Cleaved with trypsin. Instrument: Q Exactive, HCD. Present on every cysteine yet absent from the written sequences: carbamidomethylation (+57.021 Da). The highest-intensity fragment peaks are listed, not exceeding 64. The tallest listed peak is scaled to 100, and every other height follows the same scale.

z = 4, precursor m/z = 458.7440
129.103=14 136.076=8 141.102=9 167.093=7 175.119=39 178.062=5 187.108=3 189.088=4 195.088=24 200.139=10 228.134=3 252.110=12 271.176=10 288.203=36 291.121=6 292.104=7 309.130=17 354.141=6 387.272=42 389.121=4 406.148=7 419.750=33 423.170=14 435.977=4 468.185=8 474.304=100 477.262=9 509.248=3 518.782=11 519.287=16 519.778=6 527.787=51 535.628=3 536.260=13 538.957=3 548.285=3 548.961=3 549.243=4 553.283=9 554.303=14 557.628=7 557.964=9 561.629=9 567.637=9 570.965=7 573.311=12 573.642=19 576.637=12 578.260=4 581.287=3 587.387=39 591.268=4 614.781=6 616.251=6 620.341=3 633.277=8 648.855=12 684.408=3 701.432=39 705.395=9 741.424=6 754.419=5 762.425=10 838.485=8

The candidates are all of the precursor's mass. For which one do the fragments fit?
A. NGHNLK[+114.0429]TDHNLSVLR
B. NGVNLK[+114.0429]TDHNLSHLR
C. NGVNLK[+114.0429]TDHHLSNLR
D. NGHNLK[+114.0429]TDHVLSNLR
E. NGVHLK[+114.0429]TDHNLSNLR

Final answer: A, NGHNLK[+114.0429]TDHNLSVLR. The b and y ions that match come to 19 for A, 5 for B, 5 for C, 16 for D and 5 for E.

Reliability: confident
Fragment matches: 167.09 (int. GH-CO), 175.12 (y1), 187.11 (int. SV), 195.09 (int. GH), 200.14 (int. NL-CO), 228.13 (int. NL), 252.11 (int. HN), 271.18 (y2-NH3), 288.20 (y2), 291.12 (b3-H2O), 292.10 (b3-NH3), 309.13 (b3), 354.14 (int. TDH), 387.27 (y3), 406.15 (b4-NH3), 419.75 (y7++), 423.17 (b4), 468.19 (int. TDHN), 474.30 (y4), 477.26 (y8++), 518.78 (y9-H2O++), 527.79 (y9++), 536.26 (b5), 553.28 (b14+++), 554.30 (y13+++), 573.31 (y14+++), 573.64 (y14+++ isotope), 587.39 (y5), 614.78 (b10-NH3++), 648.86 (y10++), 684.41 (y6-NH3), 701.43 (y6), 705.40 (y11++), 762.43 (y12++), 838.49 (y7)